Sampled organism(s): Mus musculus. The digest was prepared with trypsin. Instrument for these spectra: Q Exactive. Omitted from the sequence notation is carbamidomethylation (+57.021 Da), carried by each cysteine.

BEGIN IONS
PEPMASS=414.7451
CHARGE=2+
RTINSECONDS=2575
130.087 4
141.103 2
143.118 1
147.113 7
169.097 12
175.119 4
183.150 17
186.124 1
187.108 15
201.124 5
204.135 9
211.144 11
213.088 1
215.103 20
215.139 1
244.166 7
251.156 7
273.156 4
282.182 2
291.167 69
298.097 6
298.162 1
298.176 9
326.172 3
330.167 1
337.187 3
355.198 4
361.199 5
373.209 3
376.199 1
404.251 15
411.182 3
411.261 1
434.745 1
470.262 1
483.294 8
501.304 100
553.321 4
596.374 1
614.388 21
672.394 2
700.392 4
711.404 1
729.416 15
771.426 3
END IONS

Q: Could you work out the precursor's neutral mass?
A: 827.476 Da. Working: subtract the proton mass 1.00728 from the m/z, then multiply by 2.

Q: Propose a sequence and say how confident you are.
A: VDIPISGK
Confidence: 99%

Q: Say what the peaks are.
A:
| m/z | ion |
|---|---|
| 501.304 | y5 |
| 291.167 | y3 |
| 614.388 | y6 |
| 215.103 | b2 |
| 183.150 | internal-IP-CO |
| 404.251 | y4 |
| 729.416 | y7 |
| 187.108 | a2 |
| 211.144 | internal-IP |
| 298.176 | internal-PIS |
| 204.135 | y2 |
| 483.294 | y5-H2O |
| 147.113 | y1 |
| 251.156 | y5++ |
| 201.124 | internal-IS |
| 355.198 | internal-PISG |
| 273.156 | y3-H2O |
| 130.087 | y1-NH3 |
| 326.172 | internal-DIP |
| 411.261 | internal-IPIS |
| 596.374 | y6-H2O |
| 186.124 | y2-H2O |
| 711.404 | y7-H2O |

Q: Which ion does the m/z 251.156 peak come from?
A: What appears at m/z 251.156 is y5++, namely the last 5 residues (PISGK), charge 2+.

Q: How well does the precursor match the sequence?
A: The calculated m/z equals 414.7449; accordingly, the error equals +0.5 ppm.